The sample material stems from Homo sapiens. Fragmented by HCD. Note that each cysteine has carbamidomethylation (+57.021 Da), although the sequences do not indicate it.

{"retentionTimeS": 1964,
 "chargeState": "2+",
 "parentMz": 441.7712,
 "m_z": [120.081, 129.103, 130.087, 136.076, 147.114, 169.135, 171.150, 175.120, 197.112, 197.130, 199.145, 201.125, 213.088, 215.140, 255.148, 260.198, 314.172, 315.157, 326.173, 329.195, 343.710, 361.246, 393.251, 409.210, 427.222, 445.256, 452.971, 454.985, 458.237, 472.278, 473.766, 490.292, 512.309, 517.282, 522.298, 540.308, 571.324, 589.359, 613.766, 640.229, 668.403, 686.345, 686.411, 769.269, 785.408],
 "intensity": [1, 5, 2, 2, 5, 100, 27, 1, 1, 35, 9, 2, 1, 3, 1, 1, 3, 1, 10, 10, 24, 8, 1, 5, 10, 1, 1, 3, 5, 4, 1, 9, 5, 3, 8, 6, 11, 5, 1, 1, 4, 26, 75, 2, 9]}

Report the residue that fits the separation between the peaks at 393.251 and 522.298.
Here the gap is 129.047, a match for glutamate (E) with its residue mass of 129.043.

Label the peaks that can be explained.
y1-H2O 129.103 | y1-NH3 130.087 | y1 147.114 | a2 169.135 | b2 197.130 | internal TL 215.140 | y2 260.198 | internal PVE 326.173 | y6++ 343.710 | y3 361.246 | b4 393.251 | internal PVET 427.222 | y4-H2O 472.278 | y4 490.292 | b5 522.298 | internal PVETL 540.308 | y5 589.359 | y6-H2O 668.403 | y6 686.411

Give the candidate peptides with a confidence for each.
PVPVETLK - 99%

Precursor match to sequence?
The theoretical value, m/z 441.7684, yields a relative error of +6.4 ppm.

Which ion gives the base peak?
The peak at m/z 169.135 is assigned to a2, which represents the first 2 residues (PV), charge 1+, minus CO.

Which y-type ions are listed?
y1, y2, y3, y4, y5 and y6.

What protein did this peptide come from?
Leucine-rich repeat flightless-interacting protein 1 (LRRFIP1, Q32MZ4), residues 582 to 589.